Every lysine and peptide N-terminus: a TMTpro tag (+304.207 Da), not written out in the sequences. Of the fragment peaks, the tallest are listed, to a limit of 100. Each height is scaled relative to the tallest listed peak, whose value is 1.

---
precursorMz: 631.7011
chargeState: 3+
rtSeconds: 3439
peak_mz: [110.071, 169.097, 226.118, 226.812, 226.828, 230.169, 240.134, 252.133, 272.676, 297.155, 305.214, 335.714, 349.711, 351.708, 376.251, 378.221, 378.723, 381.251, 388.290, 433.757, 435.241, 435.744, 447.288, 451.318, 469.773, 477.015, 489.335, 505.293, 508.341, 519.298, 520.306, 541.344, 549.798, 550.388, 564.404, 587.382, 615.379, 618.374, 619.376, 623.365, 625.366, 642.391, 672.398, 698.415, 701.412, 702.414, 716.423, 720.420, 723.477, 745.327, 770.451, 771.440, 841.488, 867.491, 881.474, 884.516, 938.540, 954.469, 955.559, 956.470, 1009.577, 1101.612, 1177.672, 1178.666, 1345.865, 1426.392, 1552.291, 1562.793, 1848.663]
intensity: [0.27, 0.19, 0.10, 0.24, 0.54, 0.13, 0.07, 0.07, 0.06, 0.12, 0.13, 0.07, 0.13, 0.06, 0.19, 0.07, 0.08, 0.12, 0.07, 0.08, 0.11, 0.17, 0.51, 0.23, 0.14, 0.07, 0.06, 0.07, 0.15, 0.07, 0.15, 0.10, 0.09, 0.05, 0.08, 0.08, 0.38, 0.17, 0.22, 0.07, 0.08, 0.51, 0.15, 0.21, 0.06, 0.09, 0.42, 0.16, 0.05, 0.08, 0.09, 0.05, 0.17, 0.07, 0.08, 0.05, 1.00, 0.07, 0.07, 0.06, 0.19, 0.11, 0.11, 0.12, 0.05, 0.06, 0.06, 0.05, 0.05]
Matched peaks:
- 169.097: internal AP
- 226.118: internal QP
- 240.134: internal APA
- 297.155: internal PAQ
- 305.214: whole tag
- 376.251: b1
- 381.251: internal PGLL
- 447.288: b2
- 469.773: y9++
- 505.293: y10++
- 587.382: a4
- 615.379: b4
- 625.366: y6-NH3
- 642.391: y6
- 698.415: b5-H2O
- 716.423: b5
- 770.451: y7
- 841.488: y8
- 884.516: b7
- 938.540: y9
- 955.559: b8
- 1009.577: y10
- 1177.672: y12
- 1178.666: y12 isotope
Proposed sequence: AAPATPAAPAQPGLLSR, probability 99%
Formula: C78[13C]7H142N22[15N]2O24
Monoisotopic mass: 1892.0804 Da
Precursor mass error: +0.5 ppm
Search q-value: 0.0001

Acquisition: Digestion protease: trypsin. The measurements were made on Orbitrap Fusion Lumos.